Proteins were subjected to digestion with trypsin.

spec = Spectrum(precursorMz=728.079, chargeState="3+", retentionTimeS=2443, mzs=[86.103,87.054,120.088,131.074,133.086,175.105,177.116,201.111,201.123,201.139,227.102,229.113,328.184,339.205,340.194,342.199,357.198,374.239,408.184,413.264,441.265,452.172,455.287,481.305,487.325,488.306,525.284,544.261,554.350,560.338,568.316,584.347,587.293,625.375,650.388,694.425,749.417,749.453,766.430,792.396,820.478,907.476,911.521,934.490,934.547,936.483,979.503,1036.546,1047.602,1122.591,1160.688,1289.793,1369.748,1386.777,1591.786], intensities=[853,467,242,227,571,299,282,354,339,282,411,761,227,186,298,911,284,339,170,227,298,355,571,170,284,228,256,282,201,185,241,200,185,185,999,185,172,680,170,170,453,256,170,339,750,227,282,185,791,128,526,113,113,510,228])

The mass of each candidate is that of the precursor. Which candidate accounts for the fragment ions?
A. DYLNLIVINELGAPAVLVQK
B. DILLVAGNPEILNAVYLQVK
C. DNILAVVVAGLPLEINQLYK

B (DILLVAGNPEILNAVYLQVK). Matching the b and y ions to the spectrum gives 3 for A, 12 for B and 1 for C.

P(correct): 99%
Matched peaks: 87.054: immonium N, 201.123: a2, 229.113: b2, 342.199: b3, 374.239: y3, 455.287: b4, 487.325: y4, 554.350: b5, 650.388: y5, 749.453: y6, 820.478: y7, 934.547: y8, 1047.602: y9, 1160.688: y10, 1369.748: y12-NH3, 1386.777: y12